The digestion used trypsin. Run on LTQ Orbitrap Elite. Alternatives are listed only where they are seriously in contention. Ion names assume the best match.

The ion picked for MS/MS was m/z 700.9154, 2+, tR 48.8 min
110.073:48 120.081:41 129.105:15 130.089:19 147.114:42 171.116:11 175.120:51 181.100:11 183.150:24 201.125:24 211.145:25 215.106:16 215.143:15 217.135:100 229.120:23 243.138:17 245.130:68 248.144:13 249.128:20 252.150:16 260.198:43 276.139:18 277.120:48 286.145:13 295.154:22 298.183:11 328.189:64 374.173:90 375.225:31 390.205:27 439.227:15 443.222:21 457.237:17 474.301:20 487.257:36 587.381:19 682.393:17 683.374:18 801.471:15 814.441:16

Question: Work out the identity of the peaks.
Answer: {"y1": 147.11, "y2": 260.20, "y3": 375.23, "y5": 587.38, "y7": 801.47, "b2": 211.15, "b4": 487.26, "b7": 814.44, "y1-NH3": 130.09, "a2": 183.15, "int. IVD": 328.19, "int. PFE": 374.17, "int. FEI": 390.21, "imm F": 120.08}

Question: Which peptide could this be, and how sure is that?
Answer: IPFEIVDLVDLK
Chance of being right: 99%
Competing matches: n/a

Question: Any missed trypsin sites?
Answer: No.

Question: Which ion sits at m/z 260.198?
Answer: Ion: y2. m/z: 260.198. Corresponds to the last 2 residues (LK), charge 1+.